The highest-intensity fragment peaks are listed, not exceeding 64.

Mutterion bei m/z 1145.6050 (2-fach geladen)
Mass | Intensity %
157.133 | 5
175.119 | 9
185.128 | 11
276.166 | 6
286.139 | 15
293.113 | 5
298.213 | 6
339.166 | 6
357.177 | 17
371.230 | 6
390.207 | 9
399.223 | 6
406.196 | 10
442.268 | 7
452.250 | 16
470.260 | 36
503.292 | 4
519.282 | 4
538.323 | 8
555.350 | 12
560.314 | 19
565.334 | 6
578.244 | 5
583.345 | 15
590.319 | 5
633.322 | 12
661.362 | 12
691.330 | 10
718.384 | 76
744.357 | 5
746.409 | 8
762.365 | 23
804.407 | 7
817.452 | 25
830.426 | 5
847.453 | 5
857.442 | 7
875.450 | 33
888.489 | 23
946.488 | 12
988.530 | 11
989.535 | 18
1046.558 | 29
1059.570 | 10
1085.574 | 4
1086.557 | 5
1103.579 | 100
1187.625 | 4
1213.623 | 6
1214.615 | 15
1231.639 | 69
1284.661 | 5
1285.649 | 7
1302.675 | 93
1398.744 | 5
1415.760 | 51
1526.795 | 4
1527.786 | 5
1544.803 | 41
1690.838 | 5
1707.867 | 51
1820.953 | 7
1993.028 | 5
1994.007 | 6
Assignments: 157.133 -> a2, 175.119 -> y1, 185.128 -> b2, 276.166 -> y2, 286.139 -> int. LGD, 293.113 -> int. YE, 298.213 -> b3, 357.177 -> int. ALGD, 390.207 -> y3, 399.223 -> int. LGDI, 406.196 -> int. IYE, 442.268 -> a5, 452.250 -> b5-H2O, 470.260 -> b5, 503.292 -> y4, 519.282 -> int. IYEL, 555.350 -> a6, 560.314 -> y5, 565.334 -> b6-H2O, 583.345 -> b6, 661.362 -> y6, 718.384 -> y7, 746.409 -> b7, 817.452 -> y8, 847.453 -> a8, 857.442 -> b8-H2O, 875.450 -> b8, 888.489 -> y9, 988.530 -> b9, 989.535 -> y10, 1046.558 -> y11, 1059.570 -> b10, 1085.574 -> y12-H2O, 1086.557 -> y12-NH3, 1103.579 -> y12, 1187.625 -> b11, 1213.623 -> y13-H2O, 1214.615 -> y13-NH3, 1231.639 -> y13, 1285.649 -> y14-NH3, 1302.675 -> y14, 1398.744 -> y15-NH3, 1415.760 -> y15, 1526.795 -> y16-H2O, 1527.786 -> y16-NH3, 1544.803 -> y16, 1690.838 -> y17-NH3, 1707.867 -> y17, 1820.953 -> y18
Leading candidate: LALGDIYELAQGGTAVGTGLNTR [99%]
Modified residues: none
Elemental formula: C99H164N28O34
Precursor error: -0.4 ppm
Explained intensity: 89%
Bond coverage: 20 of 22
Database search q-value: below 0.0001
Protein: Fumarate hydratase class II (fumC, A1B3A9)
Position in protein: 218-240
Taxon: Paracoccus denitrificans
Observed mass: 2289.195 Da

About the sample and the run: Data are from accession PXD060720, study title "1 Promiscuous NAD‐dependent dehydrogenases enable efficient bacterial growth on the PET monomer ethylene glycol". Origin (species): Paracoccus denitrificans SD1. Recorded for this sample: material: cells. The protease here was trypsin. Setup: Orbitrap Exploris 480, HCD.